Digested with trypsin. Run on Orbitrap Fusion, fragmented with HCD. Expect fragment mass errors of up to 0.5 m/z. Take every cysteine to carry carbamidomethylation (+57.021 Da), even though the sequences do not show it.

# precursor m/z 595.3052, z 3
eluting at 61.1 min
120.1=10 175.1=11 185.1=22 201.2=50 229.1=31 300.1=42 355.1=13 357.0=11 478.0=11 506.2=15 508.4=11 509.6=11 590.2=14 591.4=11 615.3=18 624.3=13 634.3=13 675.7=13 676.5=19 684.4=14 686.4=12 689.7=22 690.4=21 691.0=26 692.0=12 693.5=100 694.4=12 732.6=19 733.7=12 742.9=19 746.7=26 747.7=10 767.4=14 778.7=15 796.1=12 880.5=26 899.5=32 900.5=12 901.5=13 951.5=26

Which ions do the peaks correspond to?
y1 (175.1), a2 (201.2), b2 (229.1), b3 (300.1), y4 (508.4), y13-H2O++ (684.4), y13++ (693.5), y14++ (742.9), y7 (767.4), y15++ (778.7), y8 (880.5), y9 (951.5)

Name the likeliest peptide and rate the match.
DLAVPAEHAISGDGLYR (99%)

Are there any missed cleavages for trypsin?
No missed sites.

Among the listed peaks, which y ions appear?
y1, y4, y7, y8, y9, y13, y14 and y15.